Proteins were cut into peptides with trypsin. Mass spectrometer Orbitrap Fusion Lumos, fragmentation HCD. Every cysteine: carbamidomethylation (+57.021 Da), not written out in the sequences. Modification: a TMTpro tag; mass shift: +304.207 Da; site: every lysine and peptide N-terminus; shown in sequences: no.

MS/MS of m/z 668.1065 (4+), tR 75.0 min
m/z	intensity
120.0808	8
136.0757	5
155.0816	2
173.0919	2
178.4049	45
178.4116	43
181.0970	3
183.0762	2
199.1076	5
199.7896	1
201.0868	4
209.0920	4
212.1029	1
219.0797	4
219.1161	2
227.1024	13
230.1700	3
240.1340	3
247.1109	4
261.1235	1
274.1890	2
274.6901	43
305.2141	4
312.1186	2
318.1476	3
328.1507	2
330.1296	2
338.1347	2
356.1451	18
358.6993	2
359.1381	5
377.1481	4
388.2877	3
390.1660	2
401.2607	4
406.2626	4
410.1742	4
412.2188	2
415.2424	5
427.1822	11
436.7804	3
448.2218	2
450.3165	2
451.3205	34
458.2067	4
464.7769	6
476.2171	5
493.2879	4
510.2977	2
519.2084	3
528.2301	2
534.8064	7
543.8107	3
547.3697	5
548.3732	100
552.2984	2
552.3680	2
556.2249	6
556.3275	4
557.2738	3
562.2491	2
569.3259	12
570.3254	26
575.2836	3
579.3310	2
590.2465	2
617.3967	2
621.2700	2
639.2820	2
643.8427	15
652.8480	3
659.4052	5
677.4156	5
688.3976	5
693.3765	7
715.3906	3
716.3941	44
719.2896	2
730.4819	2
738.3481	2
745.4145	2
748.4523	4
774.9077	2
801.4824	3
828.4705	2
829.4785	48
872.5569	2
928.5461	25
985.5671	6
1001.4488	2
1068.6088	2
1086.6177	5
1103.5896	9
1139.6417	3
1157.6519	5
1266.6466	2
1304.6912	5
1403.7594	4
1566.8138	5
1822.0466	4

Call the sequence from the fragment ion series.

Precursor at m/z 668.1065 and 4+, hence neutral mass 2668.397 Da.

The y-ion series, read from the C-terminus, with a start of 19.018 (water plus a proton):
y1 451.3205: +432.3027 = K(+304.21)
y2 548.3732: +97.0527 = P
y3 677.4156: +129.0424 = E
y4 748.4523: +71.0367 = A
y ion 1103.5896: +355.1373 = an unresolved gap
y ion 1266.6466: +163.0570 = Y
Beyond the last y ion, up to the whole peptide (MH+): 1402.76 = an unresolved gap

b series, read from the N-terminus, starting from a proton (1.007):
b1 406.2626: +405.2553 = T with the terminal +304.21
b2 569.3259: +163.0633 = Y
b3 716.3941: +147.0682 = F
b4 829.4785: +113.0844 = L/I
b5 928.5461: +99.0676 = V
b6 985.5671: +57.0210 = G
b7 1086.6177: +101.0506 = T
b8 1157.6519: +71.0342 = A
b9 1304.6912: +147.0393 = M(+15.99)
b10 1403.7594: +99.0682 = V
b11 1566.8138: +163.0544 = Y

Reading, N- to C-terminus: TYFLVGTAM[Oxidation]VY[355.1373 Da]AEPK (unresolved stretches are given as masses). L = Leu or Ile.

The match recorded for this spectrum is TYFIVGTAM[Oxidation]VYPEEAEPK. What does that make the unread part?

PEE weighs 355.138, for the gap of 355.1373.
Total: 2668.396 Da calculated, 2668.397 Da from the precursor.

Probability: 99%
Peak annotations: 120.0808 [imm. F], 136.0757 [imm. Y], 155.0816 [internal TA-H2O], 173.0919 [internal TA], 183.0762 [internal EA-H2O], 199.1076 [internal PE-CO], 201.0868 [internal EA], 209.0920 [internal PE-H2O], 219.0797 [internal AM[Oxidation]], 219.1161 [internal M[Oxidation]V-CO], 227.1024 [internal PE], 247.1109 [internal M[Oxidation]V], 261.1235 [internal YP], 274.6901 [y2^2], 305.2141 [tag ion], 312.1186 [internal EEA-H2O], 318.1476 [internal AM[Oxidation]V], 330.1296 [internal EEA], 338.1347 [internal PEE-H2O], 356.1451 [internal PEE], 377.1481 [internal GTAM[Oxidation]], 390.1660 [internal YPE], 406.2626 [b1], 410.1742 [internal M[Oxidation]VY], 427.1822 [internal PEEA], 451.3205 [y1], 519.2084 [internal YPEE], 548.3732 [y2], 552.2984 [y7^2], 556.2249 [internal PEEAE], 569.3259 [b2], 659.4052 [y3-H2O], 677.4156 [y3], 688.3976 [a3], 716.3941 [b3], 748.4523 [y4], 801.4824 [a4], 829.4785 [b4], 928.5461 [b5], 985.5671 [b6], 1068.6088 [b7-H2O], 1086.6177 [b7], 1103.5896 [y7], 1139.6417 [b8-H2O], 1157.6519 [b8], 1266.6466 [y8], 1304.6912 [b9], 1403.7594 [b10], 1566.8138 [b11]